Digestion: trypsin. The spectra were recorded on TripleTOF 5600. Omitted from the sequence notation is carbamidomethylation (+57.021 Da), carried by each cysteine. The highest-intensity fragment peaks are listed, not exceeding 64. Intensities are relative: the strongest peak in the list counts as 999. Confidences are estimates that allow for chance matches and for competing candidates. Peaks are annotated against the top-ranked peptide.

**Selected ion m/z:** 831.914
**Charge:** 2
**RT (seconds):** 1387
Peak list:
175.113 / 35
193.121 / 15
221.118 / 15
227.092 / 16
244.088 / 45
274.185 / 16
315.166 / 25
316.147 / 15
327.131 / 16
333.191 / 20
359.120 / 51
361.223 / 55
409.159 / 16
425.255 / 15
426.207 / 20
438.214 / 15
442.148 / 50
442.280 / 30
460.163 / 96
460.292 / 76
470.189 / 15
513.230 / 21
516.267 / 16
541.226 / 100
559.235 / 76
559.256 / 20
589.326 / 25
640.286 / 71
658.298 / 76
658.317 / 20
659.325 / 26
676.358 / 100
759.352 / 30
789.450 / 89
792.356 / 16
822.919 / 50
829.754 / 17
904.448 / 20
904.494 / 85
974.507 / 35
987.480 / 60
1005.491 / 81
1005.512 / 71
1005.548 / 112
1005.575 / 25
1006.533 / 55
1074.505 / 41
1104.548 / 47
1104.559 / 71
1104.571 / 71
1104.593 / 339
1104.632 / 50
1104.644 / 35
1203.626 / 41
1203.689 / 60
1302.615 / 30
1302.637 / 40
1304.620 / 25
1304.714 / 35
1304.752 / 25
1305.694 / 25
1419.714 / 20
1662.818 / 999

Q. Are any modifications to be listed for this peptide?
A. No modification to report.

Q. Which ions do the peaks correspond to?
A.
ion	m/z
y1	175.11
y2	274.19
y3	361.22
y4	460.29
y5	589.33
y6	676.36
y7	789.45
y8	904.49
y9	1005.51
y10	1104.59
y11	1203.69
y12	1304.71
y13	1419.71
b3	244.09
b4	359.12
b5	460.16
b6	559.24
b7	658.30
b8	759.35
b10	987.48
b11	1074.51
b13	1302.62
y4-H2O	442.28
y6-NH3	659.33
b5-H2O	442.15
b6-H2O	541.23
b7-H2O	640.29
precursor-H2O++	822.92
precursor	1662.82
int(DTV)	316.15

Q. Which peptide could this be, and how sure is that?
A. DGADTVVTDLSEVSVR, very high

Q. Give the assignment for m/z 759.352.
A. m/z 759.352 corresponds to b8, i.e. the first 8 residues (DGADTVVT), charge 1+.

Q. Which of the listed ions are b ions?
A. b3, b4, b5, b6, b7, b8, b10, b11 and b13.

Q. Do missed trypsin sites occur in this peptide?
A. Zero.